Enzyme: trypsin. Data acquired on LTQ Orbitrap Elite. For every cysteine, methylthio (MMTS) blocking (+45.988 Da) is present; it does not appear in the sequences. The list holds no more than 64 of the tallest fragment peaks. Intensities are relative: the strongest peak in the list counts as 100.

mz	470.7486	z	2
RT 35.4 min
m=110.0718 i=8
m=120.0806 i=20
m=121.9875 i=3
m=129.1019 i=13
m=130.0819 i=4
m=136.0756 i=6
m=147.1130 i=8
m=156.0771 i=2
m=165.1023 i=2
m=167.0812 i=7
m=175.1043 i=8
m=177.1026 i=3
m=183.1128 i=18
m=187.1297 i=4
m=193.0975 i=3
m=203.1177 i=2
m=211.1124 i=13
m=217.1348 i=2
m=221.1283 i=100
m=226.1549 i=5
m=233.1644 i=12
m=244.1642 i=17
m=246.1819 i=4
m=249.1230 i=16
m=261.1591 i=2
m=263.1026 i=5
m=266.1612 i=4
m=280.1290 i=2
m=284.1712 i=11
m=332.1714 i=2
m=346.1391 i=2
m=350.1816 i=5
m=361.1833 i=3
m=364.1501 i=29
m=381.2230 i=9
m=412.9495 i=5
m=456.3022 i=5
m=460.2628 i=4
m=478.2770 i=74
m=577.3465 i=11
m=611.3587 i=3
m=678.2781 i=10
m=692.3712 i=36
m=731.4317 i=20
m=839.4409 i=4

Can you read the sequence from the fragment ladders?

Neutral mass 939.483 Da (precursor m/z 470.7486, 2+).

y fragments, read from the C-terminus, starting with one water and one proton (19.018):
y1 147.1130: +128.0952 = K
y2 284.1712: +137.0582 = H
y3 381.2230: +97.0518 = P
y4 478.2770: +97.0540 = P
y5 577.3465: +99.0695 = V
y6 692.3712: +115.0247 = D
y7 839.4409: +147.0697 = F
Gap from the last y ion to MH+: 101.05 = T

b series (read from the N-terminus; start 1.007, a proton):
b2 249.1230: +248.1157 = a gap that fits F + T (order open)
b3 364.1501: +115.0271 = D

The peptide assignment is TFDVPPHK, for which the calculated mass is 939.481 Da.

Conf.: 99%
Marked peaks: immonium H 110.0718, immonium F 120.0806, y1-H2O+ 129.1019, y1+ 147.1130, a2+ 221.1283, b2+ 249.1230, FD internal 263.1026, y2-H2O+ 266.1612, y2+ 284.1712, PPH internal 332.1714, b3-H2O+ 346.1391, b3+ 364.1501, y3+ 381.2230, y4-H2O+ 460.2628, y4+ 478.2770, y5+ 577.3465, y6+ 692.3712, y7+ 839.4409